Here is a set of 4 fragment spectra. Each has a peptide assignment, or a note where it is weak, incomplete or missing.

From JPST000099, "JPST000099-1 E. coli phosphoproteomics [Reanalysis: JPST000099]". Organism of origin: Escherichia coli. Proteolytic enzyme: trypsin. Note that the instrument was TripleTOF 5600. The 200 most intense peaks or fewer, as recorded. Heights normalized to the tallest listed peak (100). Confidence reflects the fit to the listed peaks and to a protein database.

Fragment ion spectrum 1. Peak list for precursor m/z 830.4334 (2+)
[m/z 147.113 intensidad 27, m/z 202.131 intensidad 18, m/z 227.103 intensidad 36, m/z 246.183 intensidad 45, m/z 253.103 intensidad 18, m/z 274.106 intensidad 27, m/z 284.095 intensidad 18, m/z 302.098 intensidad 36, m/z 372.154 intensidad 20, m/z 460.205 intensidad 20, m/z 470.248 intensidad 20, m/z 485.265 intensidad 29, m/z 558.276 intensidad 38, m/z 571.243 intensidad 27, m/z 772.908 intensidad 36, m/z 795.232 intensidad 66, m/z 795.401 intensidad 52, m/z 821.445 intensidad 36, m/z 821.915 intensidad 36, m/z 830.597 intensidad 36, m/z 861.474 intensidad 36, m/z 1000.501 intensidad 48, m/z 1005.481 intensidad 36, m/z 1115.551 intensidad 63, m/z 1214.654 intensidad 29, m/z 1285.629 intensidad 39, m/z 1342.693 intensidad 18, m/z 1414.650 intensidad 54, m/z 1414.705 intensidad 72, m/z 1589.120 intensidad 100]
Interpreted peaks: 1414.705 b13; 1115.551 b10; 1000.501 b9; 246.183 y2; 1285.629 b12; 558.276 b10^2; 821.915 parent-NH3^2; 772.908 y14^2; 302.098 b3; 147.113 y1; 274.106 a3
Suggested sequence: N[+0.9840]GELTRTLNDAVEVK (confidence 0.99)
Modifications: deamidation on N1; Species: Escherichia coli

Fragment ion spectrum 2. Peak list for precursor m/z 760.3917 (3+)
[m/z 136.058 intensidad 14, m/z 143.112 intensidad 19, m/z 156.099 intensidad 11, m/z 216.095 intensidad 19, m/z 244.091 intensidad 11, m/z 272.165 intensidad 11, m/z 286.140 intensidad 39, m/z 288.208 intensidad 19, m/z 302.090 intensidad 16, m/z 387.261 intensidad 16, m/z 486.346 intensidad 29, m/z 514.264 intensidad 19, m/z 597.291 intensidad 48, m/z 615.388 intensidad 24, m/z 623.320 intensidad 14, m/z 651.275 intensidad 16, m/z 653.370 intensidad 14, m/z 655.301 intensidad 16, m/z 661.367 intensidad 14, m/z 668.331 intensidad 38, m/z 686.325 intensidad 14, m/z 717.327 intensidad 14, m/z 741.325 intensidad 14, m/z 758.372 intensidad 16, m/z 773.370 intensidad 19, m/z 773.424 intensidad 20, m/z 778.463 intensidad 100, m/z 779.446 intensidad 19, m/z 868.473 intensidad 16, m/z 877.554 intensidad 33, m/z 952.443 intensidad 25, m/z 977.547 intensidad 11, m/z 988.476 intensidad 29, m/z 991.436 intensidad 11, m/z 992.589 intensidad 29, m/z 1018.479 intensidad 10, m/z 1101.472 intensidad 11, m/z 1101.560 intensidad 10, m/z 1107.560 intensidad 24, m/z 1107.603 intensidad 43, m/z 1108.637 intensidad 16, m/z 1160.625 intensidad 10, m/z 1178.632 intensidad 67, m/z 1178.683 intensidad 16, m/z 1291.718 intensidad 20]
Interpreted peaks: 778.463 y6; 1178.632 y10; 597.291 b5-H2O; 286.140 b2; 668.331 b6-H2O; 988.476 b9; 486.346 y4; 615.388 y5; 1107.560 y9; 1291.718 y11; 288.208 y2; 514.264 b4; 773.370 b7; 686.325 b6; 1101.560 b10; 1160.625 y10-H2O
Suggested sequence: [+57.0215]-LDLDTASSQLADDVYEVVLR (confidence 0.40)

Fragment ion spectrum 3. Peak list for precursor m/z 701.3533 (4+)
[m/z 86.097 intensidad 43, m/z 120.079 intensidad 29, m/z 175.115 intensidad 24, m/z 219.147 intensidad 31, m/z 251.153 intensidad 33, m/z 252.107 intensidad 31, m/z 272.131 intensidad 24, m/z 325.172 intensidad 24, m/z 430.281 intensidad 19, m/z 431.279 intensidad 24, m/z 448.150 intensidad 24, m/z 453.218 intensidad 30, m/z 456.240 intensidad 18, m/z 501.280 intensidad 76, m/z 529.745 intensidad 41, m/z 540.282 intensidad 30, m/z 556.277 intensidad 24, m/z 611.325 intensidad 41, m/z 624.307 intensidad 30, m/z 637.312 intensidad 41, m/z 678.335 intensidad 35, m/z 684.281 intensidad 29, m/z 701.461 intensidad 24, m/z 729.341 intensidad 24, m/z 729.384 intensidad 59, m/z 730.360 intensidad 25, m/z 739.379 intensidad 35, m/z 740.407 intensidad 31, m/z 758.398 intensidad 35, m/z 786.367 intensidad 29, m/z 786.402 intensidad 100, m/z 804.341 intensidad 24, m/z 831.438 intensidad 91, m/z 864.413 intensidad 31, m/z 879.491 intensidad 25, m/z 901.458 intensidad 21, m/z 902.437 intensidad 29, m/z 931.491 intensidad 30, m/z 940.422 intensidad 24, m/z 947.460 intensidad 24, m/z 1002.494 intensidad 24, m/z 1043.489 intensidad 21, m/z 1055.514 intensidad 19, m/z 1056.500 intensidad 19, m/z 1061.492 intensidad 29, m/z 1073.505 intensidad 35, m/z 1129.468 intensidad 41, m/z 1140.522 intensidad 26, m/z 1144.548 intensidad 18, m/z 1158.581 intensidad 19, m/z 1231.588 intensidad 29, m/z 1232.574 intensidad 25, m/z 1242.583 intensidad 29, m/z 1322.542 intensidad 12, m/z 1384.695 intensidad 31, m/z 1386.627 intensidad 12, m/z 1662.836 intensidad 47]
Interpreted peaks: 831.438 y14^2; 729.384 y12^2; 86.097 L/I immonium; 251.153 b2; 931.491 y16^2; 120.079 F immonium; 684.281 b6; 1061.492 y8; 1231.588 y10; 1140.522 b10; 947.460 y7; 448.150 GDM[+15.9949]Q internal; 729.341 b13^2; 1043.489 y8-H2O
Suggested sequence: IHNGDM[+15.9949]QQTVFGILGINEEEQREK isolated at M+1 (confidence 0.90)
Modifications: oxidation on M6; Species: Escherichia coli

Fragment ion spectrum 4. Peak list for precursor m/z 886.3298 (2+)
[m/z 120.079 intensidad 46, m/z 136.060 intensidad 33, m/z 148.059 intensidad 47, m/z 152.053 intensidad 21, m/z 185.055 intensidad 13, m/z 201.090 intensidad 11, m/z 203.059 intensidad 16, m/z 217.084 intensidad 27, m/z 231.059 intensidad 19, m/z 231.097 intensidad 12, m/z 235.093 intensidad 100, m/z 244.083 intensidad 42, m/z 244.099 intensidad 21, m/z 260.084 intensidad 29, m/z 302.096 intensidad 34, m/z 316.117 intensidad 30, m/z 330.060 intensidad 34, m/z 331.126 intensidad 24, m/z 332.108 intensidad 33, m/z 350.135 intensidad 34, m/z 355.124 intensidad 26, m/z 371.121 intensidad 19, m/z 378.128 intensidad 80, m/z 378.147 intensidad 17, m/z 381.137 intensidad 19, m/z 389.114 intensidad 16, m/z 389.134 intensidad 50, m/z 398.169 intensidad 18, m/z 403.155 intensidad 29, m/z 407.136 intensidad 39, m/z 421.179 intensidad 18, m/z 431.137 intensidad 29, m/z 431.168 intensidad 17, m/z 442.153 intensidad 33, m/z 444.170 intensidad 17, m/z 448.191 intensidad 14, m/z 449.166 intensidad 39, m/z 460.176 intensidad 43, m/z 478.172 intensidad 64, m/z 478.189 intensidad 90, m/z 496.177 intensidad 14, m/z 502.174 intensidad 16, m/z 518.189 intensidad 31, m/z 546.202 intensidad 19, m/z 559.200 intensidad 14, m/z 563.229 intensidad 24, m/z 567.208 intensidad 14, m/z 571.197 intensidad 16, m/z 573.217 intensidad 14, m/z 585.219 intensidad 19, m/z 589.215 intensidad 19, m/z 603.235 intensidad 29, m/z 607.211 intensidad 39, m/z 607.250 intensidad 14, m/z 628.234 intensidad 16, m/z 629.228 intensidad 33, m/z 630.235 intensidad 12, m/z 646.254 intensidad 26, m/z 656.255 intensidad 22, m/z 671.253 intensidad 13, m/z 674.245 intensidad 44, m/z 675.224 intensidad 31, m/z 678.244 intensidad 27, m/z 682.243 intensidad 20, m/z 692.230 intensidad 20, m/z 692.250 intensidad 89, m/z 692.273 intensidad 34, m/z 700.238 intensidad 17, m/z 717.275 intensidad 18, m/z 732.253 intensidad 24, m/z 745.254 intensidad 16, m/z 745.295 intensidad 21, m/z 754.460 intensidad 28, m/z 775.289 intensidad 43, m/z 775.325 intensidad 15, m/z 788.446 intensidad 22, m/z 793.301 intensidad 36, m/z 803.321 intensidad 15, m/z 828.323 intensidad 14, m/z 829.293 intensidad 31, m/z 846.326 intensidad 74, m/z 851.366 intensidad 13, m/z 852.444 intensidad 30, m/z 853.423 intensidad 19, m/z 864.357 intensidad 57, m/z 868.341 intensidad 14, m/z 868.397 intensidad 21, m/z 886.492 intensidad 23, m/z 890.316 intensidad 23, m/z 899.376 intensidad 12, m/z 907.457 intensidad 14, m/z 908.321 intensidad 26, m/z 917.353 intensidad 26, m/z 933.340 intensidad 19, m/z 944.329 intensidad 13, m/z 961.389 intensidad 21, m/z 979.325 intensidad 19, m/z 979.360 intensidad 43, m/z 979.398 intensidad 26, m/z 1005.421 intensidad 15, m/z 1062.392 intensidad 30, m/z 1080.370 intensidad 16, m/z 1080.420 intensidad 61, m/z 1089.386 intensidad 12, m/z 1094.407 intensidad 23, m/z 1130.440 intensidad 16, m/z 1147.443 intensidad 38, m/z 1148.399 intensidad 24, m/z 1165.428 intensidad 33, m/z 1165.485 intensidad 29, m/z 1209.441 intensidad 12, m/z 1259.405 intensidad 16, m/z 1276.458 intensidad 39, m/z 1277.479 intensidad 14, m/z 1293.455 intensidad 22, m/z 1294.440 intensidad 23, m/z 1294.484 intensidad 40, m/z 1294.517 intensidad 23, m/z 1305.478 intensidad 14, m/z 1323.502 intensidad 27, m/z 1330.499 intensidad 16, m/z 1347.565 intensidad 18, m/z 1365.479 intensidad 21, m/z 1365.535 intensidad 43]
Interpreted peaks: 235.093 y2; 692.250 b6; 378.128 b3; 846.326 b8-H2O; 478.172 y5; 389.134 y4-H2O; 148.059 y1; 120.079 F immonium; 674.245 b6-H2O; 775.289 b7-H2O; 460.176 y5-H2O; 979.360 b9; 1294.484 b12; 407.136 y4; 449.166 b4; 607.211 y6; 1276.458 b12-H2O; 793.301 b7; 302.096 ADD internal; 350.135 a3; 332.108 y3-H2O; 1165.428 b11; 675.224 b6-NH3; 1062.392 y11-H2O; 431.137 DDAE internal; 217.084 y2-H2O; 678.244 y7; 1323.502 y13; 908.321 y9; 331.126 AGDS internal; 1148.399 b11-NH3; 1094.407 b10; 890.316 y9-H2O; 1365.479 b13; 231.059 b2; 589.215 y6-H2O; 1305.478 y13-H2O; 1209.441 y12; 231.097 ET internal
Suggested sequence: DDFANETADDAEAGDSE (confidence 0.99)
Modifications: none; Species: Escherichia coli